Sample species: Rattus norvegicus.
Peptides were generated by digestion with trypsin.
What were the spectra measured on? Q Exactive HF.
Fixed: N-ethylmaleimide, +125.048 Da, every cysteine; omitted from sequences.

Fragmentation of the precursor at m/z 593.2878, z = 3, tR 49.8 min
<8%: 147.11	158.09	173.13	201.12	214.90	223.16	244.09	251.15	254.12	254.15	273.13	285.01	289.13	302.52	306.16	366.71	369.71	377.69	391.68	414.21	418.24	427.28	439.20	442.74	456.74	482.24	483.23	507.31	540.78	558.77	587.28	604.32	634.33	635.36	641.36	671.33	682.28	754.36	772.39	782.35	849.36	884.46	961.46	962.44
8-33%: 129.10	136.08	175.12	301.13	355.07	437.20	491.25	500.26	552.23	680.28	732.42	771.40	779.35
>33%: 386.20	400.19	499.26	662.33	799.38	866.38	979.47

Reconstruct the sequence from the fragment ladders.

A precursor at m/z 593.2878 with charge 3+ means a neutral mass of 1776.842 Da.

The y ions, taken from the C-terminus, build up from water plus a proton (19.018):
y1 175.12: +156.10 = R
y2 306.16: +131.04 = M
y3 437.20: +131.04 = M
y4 552.23: +115.03 = D
y5 680.28: +128.05 = Q
y6 779.35: +99.07 = V
y7 866.38: +87.03 = S
y8 979.47: +113.09 = L/I
Last y -> MH+ (whole peptide): 798.38 = an unassigned stretch

Reading the b ions from the N-terminus, with a proton (1.007) as the start:
b ion 499.26: +498.25 = an unassigned stretch
b ion 662.33: +163.07 = Y
b ion 799.38: +137.05 = H

These singly charged ions give only part of the sequence: [498.25 Da]YHLSVQDMMR. Mass does not tell L from I, so L stands for either.

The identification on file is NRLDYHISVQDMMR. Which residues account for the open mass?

498.25 Da is NRLD, whose residues add up to 498.255.
Total: 1776.840 Da calculated, 1776.842 Da from the precursor.

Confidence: 99%
Fragment assignments: 136.08 is imm(Y); 158.09 is y1-NH3; 173.13 is int(IS-CO); 175.12 is y1; 201.12 is int(IS); 223.16 is int(HI-CO); 244.09 is int(QD); 251.15 is int(HI); 254.12 is b2-NH3; 273.13 is int(YH-CO); 289.13 is y2-NH3; 301.13 is int(YH); 306.16 is y2; 391.68 is b6-NH3++; 400.19 is b6++; 414.21 is int(YHI); 437.20 is y3; 456.74 is b7++; 482.24 is b4-NH3; 491.25 is b8-H2O++; 499.26 is b4; 500.26 is b8++; 540.78 is b9-H2O++; 552.23 is y4; 558.77 is y9++; 587.28 is p-H2O+++; 634.33 is a5; 662.33 is b5; 671.33 is b11++; 680.28 is y5; 779.35 is y6; 782.35 is b6-NH3; 799.38 is b6; 849.36 is y7-NH3; 866.38 is y7; 961.46 is y8-H2O; 962.44 is y8-NH3; 979.47 is y8